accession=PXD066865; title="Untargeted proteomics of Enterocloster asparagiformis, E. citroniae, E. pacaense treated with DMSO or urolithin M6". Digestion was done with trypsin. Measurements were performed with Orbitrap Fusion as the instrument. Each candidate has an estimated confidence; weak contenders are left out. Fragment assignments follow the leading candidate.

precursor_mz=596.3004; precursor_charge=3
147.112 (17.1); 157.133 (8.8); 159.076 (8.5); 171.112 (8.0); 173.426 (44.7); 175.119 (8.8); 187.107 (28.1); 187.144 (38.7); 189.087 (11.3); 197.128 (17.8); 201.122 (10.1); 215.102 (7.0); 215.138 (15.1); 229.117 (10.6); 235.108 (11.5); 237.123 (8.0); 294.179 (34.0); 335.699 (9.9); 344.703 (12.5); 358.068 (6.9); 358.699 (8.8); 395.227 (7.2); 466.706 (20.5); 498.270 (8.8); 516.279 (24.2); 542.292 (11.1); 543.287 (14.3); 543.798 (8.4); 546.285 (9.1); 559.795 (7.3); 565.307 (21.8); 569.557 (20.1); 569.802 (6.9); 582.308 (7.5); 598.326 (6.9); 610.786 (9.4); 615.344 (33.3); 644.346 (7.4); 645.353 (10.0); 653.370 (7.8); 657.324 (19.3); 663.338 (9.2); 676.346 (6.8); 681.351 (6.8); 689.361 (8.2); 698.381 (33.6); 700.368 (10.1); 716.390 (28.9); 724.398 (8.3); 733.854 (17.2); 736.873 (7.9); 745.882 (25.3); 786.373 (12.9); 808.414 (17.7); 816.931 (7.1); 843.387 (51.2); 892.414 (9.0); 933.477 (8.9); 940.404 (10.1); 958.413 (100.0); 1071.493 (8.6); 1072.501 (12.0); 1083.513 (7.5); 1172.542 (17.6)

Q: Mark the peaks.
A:
| m/z | ion |
|---|---|
| 147.112 | y1+ |
| 294.179 | y2+ |
| 395.227 | y3+ |
| 542.292 | y4+ |
| 657.324 | y5+ |
| 843.387 | y7+ |
| 958.413 | y8+ |
| 1071.493 | y9+ |
| 1172.542 | y10+ |
| 159.076 | b2+ |
| 516.279 | b5+ |
| 615.344 | b6+ |
| 716.390 | b7+ |
| 358.699 | b7++ |
| 940.404 | y8-H2O+ |
| 498.270 | b5-H2O+ |
| 698.381 | b7-H2O+ |
| 187.144 | int(TI-CO) |
| 197.128 | int(TI-H2O) |
| 201.122 | int(TV) |
| 215.138 | int(TI) |
| 229.117 | int(ID) |

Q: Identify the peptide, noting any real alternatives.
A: TGKQTVTIDGES(+27.99)FTFK
Match confidence: 90%

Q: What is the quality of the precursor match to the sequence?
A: The mass error is +0.5 ppm, as the calculated m/z is 596.3001.